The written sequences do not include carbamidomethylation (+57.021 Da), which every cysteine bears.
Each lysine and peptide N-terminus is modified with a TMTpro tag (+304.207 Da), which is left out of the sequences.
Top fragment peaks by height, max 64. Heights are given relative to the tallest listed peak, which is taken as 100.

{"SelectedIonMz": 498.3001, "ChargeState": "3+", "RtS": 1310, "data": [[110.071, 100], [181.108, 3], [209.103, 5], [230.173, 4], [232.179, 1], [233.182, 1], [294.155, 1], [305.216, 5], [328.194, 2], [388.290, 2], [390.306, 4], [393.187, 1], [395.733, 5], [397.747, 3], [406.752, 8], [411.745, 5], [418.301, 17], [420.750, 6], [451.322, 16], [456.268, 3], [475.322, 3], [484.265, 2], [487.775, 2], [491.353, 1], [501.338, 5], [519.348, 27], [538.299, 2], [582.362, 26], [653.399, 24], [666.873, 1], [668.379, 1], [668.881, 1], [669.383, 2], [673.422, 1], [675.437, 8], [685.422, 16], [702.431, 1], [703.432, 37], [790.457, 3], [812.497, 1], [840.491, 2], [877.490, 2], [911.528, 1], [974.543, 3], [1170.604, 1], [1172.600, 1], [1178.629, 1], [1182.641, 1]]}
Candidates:
- ITPSHAMK 99%
PTMs: only the fixed ones
Chemical formula: C54[13C]14H115N13[15N]4O17S
Explained intensity: 90%
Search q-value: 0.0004
Protein's organism: Homo sapiens
Observed mass: 1491.878 Da
Stretches of unproven order: none
Fragment ions:
451.32  y1
582.36  y2
653.40  y3
790.46  y4
395.73  y4++
877.49  y5
974.54  y6
487.78  y6++
538.30  y7++
418.30  b1
519.35  b2
703.43  b4
840.49  b5
420.75  b5++
911.53  b6
456.27  b6++
501.34  b2-H2O
685.42  b4-H2O
411.75  b5-H2O++
390.31  a1
491.35  a2
675.44  a4
812.50  a5
181.11  HA-CO internal
209.10  HA internal
393.19  PSHA internal
110.07  imm(H)
305.22  whole tag

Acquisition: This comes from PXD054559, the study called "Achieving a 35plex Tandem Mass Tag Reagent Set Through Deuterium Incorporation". Origin (species): Homo sapiens. Enzymatic digestion was performed using trypsin. Fragmentation method: HCD.